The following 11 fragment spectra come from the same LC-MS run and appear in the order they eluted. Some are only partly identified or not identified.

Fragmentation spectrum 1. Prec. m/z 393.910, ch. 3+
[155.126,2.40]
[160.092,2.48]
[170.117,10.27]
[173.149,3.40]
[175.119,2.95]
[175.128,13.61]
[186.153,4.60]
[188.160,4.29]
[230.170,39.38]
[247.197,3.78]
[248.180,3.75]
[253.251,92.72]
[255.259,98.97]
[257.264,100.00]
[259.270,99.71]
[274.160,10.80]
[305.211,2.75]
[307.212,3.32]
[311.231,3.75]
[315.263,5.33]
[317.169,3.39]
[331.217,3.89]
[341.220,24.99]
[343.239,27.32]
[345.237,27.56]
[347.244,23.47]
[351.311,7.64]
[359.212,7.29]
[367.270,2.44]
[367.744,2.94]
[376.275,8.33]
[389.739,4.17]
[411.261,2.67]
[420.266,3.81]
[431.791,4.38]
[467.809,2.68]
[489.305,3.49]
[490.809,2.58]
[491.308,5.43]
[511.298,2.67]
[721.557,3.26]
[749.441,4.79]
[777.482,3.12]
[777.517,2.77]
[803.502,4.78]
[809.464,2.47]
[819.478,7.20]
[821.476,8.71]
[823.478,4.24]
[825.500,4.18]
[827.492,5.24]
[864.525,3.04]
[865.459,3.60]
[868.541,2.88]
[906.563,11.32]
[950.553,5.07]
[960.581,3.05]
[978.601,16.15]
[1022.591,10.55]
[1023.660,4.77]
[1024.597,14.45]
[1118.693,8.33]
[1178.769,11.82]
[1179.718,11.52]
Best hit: unidentified

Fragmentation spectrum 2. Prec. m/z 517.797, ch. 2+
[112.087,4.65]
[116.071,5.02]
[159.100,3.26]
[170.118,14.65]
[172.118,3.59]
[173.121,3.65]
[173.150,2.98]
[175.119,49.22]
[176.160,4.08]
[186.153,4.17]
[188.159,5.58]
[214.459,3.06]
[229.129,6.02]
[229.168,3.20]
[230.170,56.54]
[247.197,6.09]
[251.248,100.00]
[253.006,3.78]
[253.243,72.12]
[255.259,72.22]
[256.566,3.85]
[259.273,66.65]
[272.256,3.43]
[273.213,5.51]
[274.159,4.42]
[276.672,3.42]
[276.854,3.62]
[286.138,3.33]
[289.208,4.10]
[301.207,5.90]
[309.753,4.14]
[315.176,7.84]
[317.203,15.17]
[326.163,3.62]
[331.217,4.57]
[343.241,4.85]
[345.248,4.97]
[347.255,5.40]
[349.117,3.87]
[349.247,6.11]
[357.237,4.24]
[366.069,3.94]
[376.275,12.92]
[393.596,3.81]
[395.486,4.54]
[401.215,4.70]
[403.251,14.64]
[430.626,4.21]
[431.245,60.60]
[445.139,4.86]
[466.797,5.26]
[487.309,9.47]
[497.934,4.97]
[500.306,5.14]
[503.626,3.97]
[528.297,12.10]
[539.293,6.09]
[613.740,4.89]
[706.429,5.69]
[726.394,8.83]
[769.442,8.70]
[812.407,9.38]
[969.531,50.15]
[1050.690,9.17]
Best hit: unidentified

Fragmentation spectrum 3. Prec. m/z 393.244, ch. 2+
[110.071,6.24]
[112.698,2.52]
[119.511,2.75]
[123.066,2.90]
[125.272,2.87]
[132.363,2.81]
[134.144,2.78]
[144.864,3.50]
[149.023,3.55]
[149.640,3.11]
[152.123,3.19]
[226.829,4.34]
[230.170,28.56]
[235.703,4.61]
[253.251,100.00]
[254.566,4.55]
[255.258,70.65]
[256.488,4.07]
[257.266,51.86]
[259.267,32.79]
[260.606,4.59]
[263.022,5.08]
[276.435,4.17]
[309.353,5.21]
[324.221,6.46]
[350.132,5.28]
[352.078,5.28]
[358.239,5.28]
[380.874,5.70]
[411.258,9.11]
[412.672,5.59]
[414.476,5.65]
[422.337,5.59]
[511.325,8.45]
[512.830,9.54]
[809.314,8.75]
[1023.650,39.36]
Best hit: no peptide assigned

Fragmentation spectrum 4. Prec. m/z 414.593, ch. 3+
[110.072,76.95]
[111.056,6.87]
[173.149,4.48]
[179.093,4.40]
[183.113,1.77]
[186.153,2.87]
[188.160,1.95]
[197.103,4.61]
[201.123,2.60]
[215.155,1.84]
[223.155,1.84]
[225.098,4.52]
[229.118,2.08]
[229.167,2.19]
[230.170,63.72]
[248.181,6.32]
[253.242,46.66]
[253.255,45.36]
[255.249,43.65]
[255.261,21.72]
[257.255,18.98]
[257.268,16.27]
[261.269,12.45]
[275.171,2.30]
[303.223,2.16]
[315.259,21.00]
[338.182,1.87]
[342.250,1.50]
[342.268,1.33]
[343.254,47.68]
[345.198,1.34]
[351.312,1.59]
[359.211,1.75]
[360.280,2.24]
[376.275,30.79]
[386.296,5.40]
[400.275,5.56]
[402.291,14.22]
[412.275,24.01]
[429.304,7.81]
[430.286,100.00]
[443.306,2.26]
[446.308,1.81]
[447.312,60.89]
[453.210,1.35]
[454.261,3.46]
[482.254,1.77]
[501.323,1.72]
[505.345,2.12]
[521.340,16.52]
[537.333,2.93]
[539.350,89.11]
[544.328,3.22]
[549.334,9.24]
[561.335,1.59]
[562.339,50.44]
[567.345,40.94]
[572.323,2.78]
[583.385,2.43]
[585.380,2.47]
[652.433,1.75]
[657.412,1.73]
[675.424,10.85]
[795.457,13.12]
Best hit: [TMT6plex]-ISHLDAK[TMT6plex]
Match confidence: very likely
Fragment assignments:
[110.072,76.95] "immonium H"
[111.056,6.87] "none"
[173.149,4.48] "none"
[179.093,4.40] "none"
[183.113,1.77] "none"
[186.153,2.87] "none"
[188.160,1.95] "none"
[197.103,4.61] "internal-SH-CO"
[201.123,2.60] "internal-LD-CO"
[215.155,1.84] "none"
[223.155,1.84] "none"
[225.098,4.52] "internal-SH"
[229.118,2.08] "internal-LD"
[229.167,2.19] "none"
[230.170,63.72] "tag ion"
[248.181,6.32] "none"
[253.242,46.66] "none"
[253.255,45.36] "none"
[255.249,43.65] "none"
[255.261,21.72] "none"
[257.255,18.98] "none"
[257.268,16.27] "none"
[261.269,12.45] "none"
[275.171,2.30] "b3-H2O²⁺"
[303.223,2.16] "none"
[315.259,21.00] "a1"
[338.182,1.87] "internal-SHL"
[342.250,1.50] "none"
[342.268,1.33] "none"
[343.254,47.68] "b1"
[345.198,1.34] "none"
[351.312,1.59] "none"
[359.211,1.75] "none"
[360.280,2.24] "none"
[376.275,30.79] "y1"
[386.296,5.40] "none"
[400.275,5.56] "none"
[402.291,14.22] "a2"
[412.275,24.01] "b2-H2O"
[429.304,7.81] "y2-H2O"
[430.286,100.00] "b2"
[443.306,2.26] "none"
[446.308,1.81] "none"
[447.312,60.89] "y2"
[453.210,1.35] "internal-SHLD"
[454.261,3.46] "none"
[482.254,1.77] "none"
[501.323,1.72] "none"
[505.345,2.12] "none"
[521.340,16.52] "none"
[537.333,2.93] "none"
[539.350,89.11] "a3"
[544.328,3.22] "y3-H2O"
[549.334,9.24] "b3-H2O"
[561.335,1.59] "none"
[562.339,50.44] "y3"
[567.345,40.94] "b3"
[572.323,2.78] "none"
[583.385,2.43] "none"
[585.380,2.47] "none"
[652.433,1.75] "none"
[657.412,1.73] "y4-H2O"
[675.424,10.85] "y4"
[795.457,13.12] "b5"

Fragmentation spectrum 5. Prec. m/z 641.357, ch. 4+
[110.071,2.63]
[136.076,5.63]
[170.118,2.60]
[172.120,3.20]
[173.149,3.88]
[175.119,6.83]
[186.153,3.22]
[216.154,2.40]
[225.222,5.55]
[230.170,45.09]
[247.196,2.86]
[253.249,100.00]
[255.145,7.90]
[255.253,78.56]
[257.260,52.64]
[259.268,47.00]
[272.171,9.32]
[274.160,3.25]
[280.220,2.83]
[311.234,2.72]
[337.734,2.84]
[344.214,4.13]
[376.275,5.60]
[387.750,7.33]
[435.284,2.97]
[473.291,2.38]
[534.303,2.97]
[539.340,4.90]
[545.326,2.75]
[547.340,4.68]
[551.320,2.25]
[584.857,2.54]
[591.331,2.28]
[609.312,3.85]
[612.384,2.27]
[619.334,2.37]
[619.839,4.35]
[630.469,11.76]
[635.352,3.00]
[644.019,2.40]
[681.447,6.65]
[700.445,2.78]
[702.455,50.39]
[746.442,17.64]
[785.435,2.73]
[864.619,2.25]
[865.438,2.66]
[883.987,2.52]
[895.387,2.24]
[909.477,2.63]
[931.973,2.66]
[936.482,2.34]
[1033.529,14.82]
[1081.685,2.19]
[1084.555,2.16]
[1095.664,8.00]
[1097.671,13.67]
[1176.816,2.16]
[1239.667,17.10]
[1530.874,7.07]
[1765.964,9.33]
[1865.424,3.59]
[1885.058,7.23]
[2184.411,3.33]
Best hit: unassigned

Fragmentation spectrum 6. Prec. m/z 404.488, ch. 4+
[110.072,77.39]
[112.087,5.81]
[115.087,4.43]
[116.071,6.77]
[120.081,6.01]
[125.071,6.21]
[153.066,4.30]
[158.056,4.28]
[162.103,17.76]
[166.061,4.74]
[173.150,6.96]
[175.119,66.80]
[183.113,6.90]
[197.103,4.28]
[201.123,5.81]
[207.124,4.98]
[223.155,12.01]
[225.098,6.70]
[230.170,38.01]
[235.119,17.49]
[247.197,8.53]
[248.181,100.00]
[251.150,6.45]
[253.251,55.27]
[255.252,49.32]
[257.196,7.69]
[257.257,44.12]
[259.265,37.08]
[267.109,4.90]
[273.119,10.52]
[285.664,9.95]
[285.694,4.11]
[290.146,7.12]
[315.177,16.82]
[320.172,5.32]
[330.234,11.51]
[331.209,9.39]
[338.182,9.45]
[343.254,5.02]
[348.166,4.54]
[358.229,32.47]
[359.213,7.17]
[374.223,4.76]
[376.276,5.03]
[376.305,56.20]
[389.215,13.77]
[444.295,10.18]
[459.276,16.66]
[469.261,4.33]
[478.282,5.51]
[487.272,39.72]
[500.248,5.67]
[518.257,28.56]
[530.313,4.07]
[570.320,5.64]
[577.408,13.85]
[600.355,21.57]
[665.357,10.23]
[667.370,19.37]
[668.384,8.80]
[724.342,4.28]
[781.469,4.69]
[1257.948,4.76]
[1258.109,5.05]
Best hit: [TMT6plex]-QELPHLSHLGVR
Match confidence: very likely
Fragment assignments:
[110.072,77.39] "immonium H"
[112.087,5.81] "immonium R-NH3"
[115.087,4.43] "none"
[116.071,6.77] "none"
[120.081,6.01] "none"
[125.071,6.21] "none"
[153.066,4.30] "none"
[158.056,4.28] "none"
[162.103,17.76] "none"
[166.061,4.74] "none"
[173.150,6.96] "none"
[175.119,66.80] "y1"
[183.113,6.90] "none"
[197.103,4.28] "none"
[201.123,5.81] "none"
[207.124,4.98] "none"
[223.155,12.01] "none"
[225.098,6.70] "none"
[230.170,38.01] "tag ion"
[235.119,17.49] "none"
[247.197,8.53] "none"
[248.181,100.00] "none"
[251.150,6.45] "none"
[253.251,55.27] "none"
[255.252,49.32] "none"
[257.196,7.69] "none"
[257.257,44.12] "none"
[259.265,37.08] "none"
[267.109,4.90] "none"
[273.119,10.52] "none"
[285.664,9.95] "none"
[285.694,4.11] "none"
[290.146,7.12] "none"
[315.177,16.82] "none"
[320.172,5.32] "internal-HLS-H2O"
[330.234,11.51] "a1"
[331.209,9.39] "y3"
[338.182,9.45] "internal-HLS"
[343.254,5.02] "none"
[348.166,4.54] "none"
[358.229,32.47] "b1"
[359.213,7.17] "none"
[374.223,4.76] "none"
[376.276,5.03] "none"
[376.305,56.20] "none"
[389.215,13.77] "none"
[444.295,10.18] "y4"
[459.276,16.66] "a2"
[469.261,4.33] "b2-H2O"
[478.282,5.51] "none"
[487.272,39.72] "b2"
[500.248,5.67] "none"
[518.257,28.56] "none"
[530.313,4.07] "none"
[570.320,5.64] "none"
[577.408,13.85] "none"
[600.355,21.57] "b3"
[665.357,10.23] "none"
[667.370,19.37] "none"
[668.384,8.80] "y6"
[724.342,4.28] "none"
[781.469,4.69] "y7"
[1257.948,4.76] "none"
[1258.109,5.05] "none"

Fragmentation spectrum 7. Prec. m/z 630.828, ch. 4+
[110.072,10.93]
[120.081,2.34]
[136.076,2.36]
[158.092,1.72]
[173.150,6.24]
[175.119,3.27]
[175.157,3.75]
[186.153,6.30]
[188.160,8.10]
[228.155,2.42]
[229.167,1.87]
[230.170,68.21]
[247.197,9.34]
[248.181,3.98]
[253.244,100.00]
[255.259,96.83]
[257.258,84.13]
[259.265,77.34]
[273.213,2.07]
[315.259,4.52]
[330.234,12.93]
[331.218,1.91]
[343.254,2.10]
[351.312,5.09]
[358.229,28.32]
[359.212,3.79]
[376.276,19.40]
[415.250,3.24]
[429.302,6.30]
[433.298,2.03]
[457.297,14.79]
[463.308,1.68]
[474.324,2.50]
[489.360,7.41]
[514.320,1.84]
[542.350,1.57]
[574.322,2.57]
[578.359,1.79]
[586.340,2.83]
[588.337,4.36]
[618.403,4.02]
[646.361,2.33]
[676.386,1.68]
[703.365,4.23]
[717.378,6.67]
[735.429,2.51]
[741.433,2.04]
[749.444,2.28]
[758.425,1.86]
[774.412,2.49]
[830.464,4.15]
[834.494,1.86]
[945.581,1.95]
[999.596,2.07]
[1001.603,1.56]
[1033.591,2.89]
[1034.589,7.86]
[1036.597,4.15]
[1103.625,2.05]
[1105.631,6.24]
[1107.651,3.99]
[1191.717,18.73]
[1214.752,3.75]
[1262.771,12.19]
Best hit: unassigned

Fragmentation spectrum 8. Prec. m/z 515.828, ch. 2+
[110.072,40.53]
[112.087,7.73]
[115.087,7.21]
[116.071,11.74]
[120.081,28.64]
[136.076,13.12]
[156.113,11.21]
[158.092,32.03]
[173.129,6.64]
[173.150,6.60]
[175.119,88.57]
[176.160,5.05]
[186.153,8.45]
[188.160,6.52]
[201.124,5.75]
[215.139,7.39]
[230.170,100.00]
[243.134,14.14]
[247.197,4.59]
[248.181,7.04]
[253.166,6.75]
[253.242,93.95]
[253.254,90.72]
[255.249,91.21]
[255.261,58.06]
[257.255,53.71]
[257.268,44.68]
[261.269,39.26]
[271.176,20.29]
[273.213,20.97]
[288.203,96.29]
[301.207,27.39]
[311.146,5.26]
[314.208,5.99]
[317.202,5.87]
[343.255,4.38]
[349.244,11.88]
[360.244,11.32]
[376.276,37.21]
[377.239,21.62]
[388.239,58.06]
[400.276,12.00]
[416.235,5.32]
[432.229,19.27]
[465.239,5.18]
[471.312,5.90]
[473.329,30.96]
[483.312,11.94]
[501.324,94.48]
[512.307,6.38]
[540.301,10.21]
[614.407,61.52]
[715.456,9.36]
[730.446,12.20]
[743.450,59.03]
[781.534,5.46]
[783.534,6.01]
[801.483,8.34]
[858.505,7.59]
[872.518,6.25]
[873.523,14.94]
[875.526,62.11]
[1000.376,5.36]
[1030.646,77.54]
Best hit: [TMT6plex]-ASILELR
Match confidence: likely
Fragment assignments:
[110.072,40.53] "none"
[112.087,7.73] "immonium R-NH3"
[115.087,7.21] "none"
[116.071,11.74] "none"
[120.081,28.64] "none"
[136.076,13.12] "none"
[156.113,11.21] "none"
[158.092,32.03] "y1-NH3"
[173.129,6.64] "none"
[173.150,6.60] "none"
[175.119,88.57] "y1"
[176.160,5.05] "none"
[186.153,8.45] "none"
[188.160,6.52] "none"
[201.124,5.75] "none"
[215.139,7.39] "none"
[230.170,100.00] "tag ion"
[243.134,14.14] "none"
[247.197,4.59] "none"
[248.181,7.04] "none"
[253.166,6.75] "none"
[253.242,93.95] "none"
[253.254,90.72] "none"
[255.249,91.21] "none"
[255.261,58.06] "none"
[257.255,53.71] "none"
[257.268,44.68] "none"
[261.269,39.26] "none"
[271.176,20.29] "y2-NH3"
[273.213,20.97] "a1"
[288.203,96.29] "y2"
[301.207,27.39] "b1"
[311.146,5.26] "none"
[314.208,5.99] "internal-SIL"
[317.202,5.87] "none"
[343.255,4.38] "none"
[349.244,11.88] "none"
[360.244,11.32] "a2"
[376.276,37.21] "none"
[377.239,21.62] "none"
[388.239,58.06] "b2"
[400.276,12.00] "none"
[416.235,5.32] "none"
[432.229,19.27] "none"
[465.239,5.18] "none"
[471.312,5.90] "none"
[473.329,30.96] "a3"
[483.312,11.94] "b3-H2O"
[501.324,94.48] "b3"
[512.307,6.38] "none"
[540.301,10.21] "none"
[614.407,61.52] "b4"
[715.456,9.36] "a5"
[730.446,12.20] "y6"
[743.450,59.03] "b5"
[781.534,5.46] "none"
[783.534,6.01] "none"
[801.483,8.34] "none"
[858.505,7.59] "none"
[872.518,6.25] "none"
[873.523,14.94] "none"
[875.526,62.11] "none"
[1000.376,5.36] "none"
[1030.646,77.54] "precursor"

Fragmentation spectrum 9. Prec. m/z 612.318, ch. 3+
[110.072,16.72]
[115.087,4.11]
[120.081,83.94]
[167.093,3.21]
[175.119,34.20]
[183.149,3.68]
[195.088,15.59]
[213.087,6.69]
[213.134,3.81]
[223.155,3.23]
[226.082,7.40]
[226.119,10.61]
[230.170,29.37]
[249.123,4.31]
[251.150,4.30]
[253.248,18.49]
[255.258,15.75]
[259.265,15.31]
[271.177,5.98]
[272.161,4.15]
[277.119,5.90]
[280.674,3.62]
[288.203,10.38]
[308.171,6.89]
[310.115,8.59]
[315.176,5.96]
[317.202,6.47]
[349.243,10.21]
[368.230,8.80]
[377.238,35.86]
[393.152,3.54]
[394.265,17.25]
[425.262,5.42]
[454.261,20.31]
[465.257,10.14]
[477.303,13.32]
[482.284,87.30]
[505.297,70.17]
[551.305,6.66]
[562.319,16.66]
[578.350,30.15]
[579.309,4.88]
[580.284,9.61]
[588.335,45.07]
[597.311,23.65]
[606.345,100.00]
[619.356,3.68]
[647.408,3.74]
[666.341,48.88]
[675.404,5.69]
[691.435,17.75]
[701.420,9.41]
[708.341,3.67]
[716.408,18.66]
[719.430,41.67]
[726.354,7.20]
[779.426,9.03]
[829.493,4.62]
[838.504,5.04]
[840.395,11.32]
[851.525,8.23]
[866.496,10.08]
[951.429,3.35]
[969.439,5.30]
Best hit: no confident match

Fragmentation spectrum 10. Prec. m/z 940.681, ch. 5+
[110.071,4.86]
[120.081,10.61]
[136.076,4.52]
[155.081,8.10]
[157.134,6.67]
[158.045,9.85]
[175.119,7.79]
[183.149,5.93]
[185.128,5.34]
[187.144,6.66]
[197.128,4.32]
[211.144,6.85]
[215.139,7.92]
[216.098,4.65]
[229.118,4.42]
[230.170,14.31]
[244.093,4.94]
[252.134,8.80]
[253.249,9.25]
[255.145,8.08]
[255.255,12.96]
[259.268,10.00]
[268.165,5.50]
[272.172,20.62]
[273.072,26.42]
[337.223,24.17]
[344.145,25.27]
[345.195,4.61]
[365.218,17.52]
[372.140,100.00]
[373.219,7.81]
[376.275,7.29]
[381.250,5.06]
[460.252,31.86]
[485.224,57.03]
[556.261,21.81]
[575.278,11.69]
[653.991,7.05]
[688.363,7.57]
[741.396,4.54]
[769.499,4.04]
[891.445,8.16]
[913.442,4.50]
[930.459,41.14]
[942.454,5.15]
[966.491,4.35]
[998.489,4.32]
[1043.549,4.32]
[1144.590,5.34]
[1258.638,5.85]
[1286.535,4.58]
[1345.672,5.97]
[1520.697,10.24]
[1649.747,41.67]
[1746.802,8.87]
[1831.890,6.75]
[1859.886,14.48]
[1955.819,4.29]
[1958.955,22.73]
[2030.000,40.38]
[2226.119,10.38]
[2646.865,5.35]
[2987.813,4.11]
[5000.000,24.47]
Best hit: no confident match

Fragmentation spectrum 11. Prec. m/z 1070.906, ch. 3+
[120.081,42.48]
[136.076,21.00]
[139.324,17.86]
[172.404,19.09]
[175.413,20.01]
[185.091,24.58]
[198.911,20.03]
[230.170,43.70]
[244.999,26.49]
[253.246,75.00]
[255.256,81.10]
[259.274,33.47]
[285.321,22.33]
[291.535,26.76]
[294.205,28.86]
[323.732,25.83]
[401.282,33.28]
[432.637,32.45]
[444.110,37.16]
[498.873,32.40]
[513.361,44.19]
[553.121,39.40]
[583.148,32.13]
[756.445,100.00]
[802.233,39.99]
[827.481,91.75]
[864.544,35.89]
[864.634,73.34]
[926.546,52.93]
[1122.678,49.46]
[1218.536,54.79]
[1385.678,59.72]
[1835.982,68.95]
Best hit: [TMT6plex]-GLLQDAVTDLSNALEVSPDDDIIGELLR
Match confidence: toss-up
Fragment assignments:
[120.081,42.48] "none"
[136.076,21.00] "none"
[139.324,17.86] "none"
[172.404,19.09] "none"
[175.413,20.01] "none"
[185.091,24.58] "none"
[198.911,20.03] "none"
[230.170,43.70] "tag ion"
[244.999,26.49] "none"
[253.246,75.00] "none"
[255.256,81.10] "none"
[259.274,33.47] "none"
[285.321,22.33] "none"
[291.535,26.76] "none"
[294.205,28.86] "none"
[323.732,25.83] "none"
[401.282,33.28] "y3"
[432.637,32.45] "none"
[444.110,37.16] "none"
[498.873,32.40] "none"
[513.361,44.19] "b3"
[553.121,39.40] "none"
[583.148,32.13] "none"
[756.445,100.00] "b5"
[802.233,39.99] "none"
[827.481,91.75] "b6"
[864.544,35.89] "none"
[864.634,73.34] "none"
[926.546,52.93] "b7"
[1122.678,49.46] "none"
[1218.536,54.79] "none"
[1385.678,59.72] "none"
[1835.982,68.95] "none"

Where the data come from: Organism(s): Lathyrus oleraceus subsp. oleraceus. Sample details: material: seed protein isolate. Cleavage enzyme: trypsin. Note that the instrument was Q Exactive.